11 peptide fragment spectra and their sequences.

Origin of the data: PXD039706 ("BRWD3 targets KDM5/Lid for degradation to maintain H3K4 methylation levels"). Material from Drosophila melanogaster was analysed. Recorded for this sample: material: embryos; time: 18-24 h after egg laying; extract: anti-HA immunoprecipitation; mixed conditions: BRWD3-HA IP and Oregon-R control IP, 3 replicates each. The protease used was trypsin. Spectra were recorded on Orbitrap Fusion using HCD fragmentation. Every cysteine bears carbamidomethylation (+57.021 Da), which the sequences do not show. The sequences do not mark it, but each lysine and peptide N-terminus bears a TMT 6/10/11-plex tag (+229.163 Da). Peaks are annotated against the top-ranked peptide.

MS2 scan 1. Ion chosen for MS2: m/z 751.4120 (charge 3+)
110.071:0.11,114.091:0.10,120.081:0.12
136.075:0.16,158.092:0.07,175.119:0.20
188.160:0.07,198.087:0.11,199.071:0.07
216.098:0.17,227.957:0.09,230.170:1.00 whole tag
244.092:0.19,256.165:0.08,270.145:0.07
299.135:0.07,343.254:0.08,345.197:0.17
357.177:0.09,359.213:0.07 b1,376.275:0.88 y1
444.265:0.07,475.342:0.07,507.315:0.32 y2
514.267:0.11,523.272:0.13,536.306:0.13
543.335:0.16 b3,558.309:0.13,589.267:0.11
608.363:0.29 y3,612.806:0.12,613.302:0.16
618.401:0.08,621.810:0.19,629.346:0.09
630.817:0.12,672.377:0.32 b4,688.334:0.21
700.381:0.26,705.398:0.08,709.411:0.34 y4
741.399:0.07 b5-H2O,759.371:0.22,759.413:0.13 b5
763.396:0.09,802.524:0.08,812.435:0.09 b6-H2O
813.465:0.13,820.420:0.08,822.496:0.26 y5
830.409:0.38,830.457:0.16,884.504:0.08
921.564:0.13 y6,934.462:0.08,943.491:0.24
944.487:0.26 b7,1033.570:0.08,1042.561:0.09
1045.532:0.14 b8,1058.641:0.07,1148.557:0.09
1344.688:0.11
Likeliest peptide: EALESANTNTAVLTTMK
How sure: very strong
Mods: only the fixed ones | Calculated mass: 2251.2135 Da | Intensity explained: 42% | Cleavages seen: 12 of 16

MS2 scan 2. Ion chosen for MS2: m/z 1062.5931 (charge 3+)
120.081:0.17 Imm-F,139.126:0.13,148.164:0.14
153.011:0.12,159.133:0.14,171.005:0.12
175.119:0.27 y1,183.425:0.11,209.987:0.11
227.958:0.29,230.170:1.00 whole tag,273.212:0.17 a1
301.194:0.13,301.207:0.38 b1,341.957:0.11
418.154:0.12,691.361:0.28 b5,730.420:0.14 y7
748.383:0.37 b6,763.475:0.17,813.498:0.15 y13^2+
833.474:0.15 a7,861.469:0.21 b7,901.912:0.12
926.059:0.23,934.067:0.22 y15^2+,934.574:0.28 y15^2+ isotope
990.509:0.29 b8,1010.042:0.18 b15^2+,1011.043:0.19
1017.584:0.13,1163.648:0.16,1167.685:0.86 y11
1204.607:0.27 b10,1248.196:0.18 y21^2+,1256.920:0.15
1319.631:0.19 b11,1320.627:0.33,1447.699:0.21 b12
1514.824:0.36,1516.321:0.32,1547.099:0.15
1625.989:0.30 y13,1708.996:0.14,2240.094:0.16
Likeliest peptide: AFGGEGIEVDDQITKPLNLANSAVLR
How sure: strong
Mods: only the fixed ones | Calculated mass: 3184.7498 Da | Intensity explained: 60% | Cleavages seen: 12 of 25

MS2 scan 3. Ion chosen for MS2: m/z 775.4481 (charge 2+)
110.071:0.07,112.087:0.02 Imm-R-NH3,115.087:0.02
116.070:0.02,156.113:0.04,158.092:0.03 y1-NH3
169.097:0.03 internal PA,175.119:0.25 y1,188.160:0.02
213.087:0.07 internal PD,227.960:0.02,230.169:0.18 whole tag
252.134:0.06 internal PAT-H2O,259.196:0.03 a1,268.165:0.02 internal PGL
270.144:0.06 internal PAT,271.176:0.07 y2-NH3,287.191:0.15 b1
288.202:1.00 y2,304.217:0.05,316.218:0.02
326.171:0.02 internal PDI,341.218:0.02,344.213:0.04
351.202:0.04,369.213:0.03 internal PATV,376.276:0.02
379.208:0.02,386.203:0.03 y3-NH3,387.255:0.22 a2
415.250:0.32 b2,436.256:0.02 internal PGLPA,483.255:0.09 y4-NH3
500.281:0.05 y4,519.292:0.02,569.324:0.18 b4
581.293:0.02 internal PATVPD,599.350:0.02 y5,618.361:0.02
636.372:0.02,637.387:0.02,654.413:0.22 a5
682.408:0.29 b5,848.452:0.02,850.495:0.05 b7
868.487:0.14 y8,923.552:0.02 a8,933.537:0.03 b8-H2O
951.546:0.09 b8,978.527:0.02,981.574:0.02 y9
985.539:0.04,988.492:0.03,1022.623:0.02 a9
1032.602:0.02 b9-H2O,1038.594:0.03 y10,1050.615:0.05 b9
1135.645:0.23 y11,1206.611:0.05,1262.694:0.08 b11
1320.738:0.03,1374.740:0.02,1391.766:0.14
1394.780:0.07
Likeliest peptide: GQPGLPATVPDIR
How sure: very strong
Mods: only the fixed ones | Calculated mass: 1548.8827 Da | Intensity explained: 83% | Cleavages seen: 10 of 12

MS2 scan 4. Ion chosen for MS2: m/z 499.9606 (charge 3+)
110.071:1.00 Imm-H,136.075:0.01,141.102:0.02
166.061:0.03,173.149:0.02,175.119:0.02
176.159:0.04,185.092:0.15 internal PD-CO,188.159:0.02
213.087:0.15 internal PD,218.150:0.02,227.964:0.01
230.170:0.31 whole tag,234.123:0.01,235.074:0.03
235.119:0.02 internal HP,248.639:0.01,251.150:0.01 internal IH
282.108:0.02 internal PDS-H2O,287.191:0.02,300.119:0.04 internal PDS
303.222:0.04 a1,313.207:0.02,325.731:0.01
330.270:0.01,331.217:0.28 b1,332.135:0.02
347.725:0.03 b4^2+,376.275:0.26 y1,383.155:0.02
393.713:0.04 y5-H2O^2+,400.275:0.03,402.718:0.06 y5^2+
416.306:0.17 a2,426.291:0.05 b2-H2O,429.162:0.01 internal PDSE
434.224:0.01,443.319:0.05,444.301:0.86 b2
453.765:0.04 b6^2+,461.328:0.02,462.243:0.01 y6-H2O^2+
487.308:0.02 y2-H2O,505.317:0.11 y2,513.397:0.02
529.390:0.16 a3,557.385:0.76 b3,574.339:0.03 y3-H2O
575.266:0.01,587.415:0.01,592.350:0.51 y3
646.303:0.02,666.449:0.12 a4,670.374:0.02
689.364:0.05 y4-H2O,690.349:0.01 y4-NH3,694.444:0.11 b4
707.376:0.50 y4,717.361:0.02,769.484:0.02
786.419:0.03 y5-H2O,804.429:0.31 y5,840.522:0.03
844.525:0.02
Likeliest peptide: TIIHPDSEK
How sure: very strong
Mods: only the fixed ones | Calculated mass: 1496.8604 Da | Intensity explained: 91% | Cleavages seen: 8 of 8

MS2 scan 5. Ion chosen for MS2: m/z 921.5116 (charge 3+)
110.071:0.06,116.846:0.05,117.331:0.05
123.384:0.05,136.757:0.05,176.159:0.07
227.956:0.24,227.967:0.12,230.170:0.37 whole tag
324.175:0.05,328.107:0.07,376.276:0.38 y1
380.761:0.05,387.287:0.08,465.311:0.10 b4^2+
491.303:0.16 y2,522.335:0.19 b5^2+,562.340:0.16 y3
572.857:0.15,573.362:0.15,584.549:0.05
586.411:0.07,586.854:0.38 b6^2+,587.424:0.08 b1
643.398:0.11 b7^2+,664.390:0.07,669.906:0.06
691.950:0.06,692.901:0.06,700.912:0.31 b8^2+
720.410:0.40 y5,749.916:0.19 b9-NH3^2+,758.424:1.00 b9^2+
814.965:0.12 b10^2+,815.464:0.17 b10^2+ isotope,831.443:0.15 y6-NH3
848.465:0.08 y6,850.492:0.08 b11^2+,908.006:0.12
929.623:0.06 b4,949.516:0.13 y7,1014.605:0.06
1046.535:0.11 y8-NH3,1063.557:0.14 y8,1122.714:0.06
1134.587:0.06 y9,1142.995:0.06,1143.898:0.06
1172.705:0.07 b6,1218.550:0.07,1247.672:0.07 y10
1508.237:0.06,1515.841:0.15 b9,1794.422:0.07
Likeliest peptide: KTLQNELDDLANTQGTADK
How sure: very strong
Mods: only the fixed ones | Calculated mass: 2761.5066 Da | Intensity explained: 71% | Cleavages seen: 15 of 18

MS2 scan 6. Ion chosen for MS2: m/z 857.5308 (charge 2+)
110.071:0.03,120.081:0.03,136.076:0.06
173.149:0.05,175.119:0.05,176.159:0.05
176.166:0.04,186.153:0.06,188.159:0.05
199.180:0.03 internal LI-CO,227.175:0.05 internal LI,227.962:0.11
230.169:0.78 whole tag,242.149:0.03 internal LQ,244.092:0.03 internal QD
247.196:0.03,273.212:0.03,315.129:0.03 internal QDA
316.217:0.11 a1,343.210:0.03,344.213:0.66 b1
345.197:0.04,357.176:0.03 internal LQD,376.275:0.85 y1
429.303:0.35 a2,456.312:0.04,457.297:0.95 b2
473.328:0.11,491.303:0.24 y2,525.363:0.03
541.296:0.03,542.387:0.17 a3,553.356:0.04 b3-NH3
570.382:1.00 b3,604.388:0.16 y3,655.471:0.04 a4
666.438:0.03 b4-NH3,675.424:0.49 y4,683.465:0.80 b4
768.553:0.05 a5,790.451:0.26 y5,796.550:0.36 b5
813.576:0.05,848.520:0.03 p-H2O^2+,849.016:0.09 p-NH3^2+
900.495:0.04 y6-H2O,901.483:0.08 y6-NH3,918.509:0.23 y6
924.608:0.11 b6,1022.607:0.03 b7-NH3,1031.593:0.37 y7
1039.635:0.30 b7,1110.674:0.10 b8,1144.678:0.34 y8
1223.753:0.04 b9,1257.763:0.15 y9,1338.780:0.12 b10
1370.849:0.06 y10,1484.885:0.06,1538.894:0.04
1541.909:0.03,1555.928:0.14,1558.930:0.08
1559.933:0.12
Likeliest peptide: NLILLQDALDK
How sure: very strong
Mods: only the fixed ones | Calculated mass: 1713.0442 Da | Intensity explained: 88% | Cleavages seen: 10 of 10

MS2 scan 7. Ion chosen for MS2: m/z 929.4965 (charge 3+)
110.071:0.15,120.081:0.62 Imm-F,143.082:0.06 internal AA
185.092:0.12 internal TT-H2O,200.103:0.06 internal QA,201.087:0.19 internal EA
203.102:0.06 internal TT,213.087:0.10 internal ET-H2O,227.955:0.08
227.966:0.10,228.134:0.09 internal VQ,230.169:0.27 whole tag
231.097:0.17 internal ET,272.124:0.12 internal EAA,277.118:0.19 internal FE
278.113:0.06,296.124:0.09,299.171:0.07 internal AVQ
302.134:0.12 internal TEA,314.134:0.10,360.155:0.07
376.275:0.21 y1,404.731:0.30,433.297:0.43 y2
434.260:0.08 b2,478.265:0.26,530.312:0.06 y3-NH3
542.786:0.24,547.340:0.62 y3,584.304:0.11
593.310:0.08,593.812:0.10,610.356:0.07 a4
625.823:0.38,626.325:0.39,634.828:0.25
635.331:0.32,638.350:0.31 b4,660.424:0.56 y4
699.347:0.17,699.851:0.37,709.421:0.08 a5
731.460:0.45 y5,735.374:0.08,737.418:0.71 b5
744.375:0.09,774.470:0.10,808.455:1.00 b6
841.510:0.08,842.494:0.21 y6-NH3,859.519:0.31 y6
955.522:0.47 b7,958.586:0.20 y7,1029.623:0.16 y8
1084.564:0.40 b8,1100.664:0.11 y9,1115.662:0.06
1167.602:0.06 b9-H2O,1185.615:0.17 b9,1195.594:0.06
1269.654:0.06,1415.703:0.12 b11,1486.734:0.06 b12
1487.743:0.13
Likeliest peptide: GFGFVAFETTEAAEAAVQALNGK
How sure: very strong
Mods: only the fixed ones | Calculated mass: 2785.4692 Da | Intensity explained: 68% | Cleavages seen: 18 of 22

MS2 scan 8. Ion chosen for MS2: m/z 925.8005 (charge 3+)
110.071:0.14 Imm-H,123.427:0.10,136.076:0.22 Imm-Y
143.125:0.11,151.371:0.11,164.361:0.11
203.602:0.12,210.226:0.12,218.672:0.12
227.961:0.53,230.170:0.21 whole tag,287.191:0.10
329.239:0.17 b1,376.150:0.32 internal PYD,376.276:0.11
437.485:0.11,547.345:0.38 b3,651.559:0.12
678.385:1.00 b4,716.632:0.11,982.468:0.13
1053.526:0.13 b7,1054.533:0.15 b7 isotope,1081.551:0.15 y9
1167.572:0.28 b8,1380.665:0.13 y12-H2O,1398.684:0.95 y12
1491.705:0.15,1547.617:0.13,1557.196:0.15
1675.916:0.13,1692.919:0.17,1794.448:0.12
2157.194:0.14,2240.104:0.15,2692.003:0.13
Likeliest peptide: VFAMPYDNPIPGYNNNHVNTLR
How sure: strong
Mods: only the fixed ones | Calculated mass: 2774.3802 Da | Intensity explained: 56% | Cleavages seen: 7 of 21

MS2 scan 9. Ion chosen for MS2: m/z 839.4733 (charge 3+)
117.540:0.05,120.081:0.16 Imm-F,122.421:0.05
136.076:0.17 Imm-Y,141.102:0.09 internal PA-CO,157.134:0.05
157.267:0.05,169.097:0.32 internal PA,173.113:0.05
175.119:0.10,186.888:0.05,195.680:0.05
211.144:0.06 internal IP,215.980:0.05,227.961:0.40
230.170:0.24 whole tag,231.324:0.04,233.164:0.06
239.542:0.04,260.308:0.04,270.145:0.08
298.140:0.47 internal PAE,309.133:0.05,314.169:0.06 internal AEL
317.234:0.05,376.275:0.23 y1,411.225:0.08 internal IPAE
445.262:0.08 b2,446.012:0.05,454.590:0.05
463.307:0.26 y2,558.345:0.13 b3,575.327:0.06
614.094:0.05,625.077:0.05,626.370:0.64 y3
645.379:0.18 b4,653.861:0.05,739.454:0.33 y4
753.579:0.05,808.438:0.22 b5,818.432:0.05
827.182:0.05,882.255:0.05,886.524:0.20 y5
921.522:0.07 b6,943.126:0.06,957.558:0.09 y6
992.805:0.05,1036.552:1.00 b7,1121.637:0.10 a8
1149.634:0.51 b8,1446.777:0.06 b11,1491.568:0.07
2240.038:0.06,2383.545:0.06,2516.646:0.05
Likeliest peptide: SQLSYLDIPAELAFIYSK
How sure: very strong
Mods: only the fixed ones | Calculated mass: 2515.3980 Da | Intensity explained: 73% | Cleavages seen: 14 of 17

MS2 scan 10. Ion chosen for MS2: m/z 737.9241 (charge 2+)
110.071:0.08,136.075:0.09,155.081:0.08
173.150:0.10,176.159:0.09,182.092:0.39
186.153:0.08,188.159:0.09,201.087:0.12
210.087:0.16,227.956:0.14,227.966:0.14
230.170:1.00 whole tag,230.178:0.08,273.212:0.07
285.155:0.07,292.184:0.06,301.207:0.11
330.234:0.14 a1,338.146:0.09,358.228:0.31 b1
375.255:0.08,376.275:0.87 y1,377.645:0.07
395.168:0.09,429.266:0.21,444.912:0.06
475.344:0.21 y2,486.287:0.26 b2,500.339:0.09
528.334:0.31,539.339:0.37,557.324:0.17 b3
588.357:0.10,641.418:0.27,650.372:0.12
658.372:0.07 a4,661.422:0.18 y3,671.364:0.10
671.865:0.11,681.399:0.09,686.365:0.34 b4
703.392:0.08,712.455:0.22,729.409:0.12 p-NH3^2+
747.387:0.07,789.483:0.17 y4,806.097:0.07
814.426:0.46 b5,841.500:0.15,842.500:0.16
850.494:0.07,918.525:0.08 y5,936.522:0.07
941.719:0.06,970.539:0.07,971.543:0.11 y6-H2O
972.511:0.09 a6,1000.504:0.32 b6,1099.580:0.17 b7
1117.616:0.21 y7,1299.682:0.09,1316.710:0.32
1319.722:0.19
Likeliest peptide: QQAEQWVK
How sure: very strong
Mods: only the fixed ones | Calculated mass: 1473.8346 Da | Intensity explained: 48% | Cleavages seen: 7 of 7

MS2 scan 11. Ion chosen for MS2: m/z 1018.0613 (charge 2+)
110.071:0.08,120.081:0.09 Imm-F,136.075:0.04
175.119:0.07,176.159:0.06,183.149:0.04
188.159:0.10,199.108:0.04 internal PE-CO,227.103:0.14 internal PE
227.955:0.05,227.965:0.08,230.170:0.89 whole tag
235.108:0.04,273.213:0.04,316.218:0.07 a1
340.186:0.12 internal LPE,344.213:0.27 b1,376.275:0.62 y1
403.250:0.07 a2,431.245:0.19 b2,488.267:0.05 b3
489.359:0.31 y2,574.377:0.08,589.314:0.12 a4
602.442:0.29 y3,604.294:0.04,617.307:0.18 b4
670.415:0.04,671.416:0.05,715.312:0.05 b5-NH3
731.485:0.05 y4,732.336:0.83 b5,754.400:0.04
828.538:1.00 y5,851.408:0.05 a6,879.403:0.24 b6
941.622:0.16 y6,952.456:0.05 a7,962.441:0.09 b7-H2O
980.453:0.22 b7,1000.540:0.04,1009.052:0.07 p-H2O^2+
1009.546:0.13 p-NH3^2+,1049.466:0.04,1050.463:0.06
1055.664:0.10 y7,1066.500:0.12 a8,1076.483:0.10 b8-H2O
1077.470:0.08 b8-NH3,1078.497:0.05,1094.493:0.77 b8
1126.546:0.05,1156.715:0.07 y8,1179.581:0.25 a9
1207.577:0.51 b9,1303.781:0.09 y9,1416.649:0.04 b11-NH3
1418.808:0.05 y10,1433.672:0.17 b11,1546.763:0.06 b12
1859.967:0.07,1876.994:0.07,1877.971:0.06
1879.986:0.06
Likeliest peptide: NSGEDFTNLPEILK
How sure: very strong
Mods: only the fixed ones | Calculated mass: 2034.1039 Da | Intensity explained: 87% | Cleavages seen: 13 of 13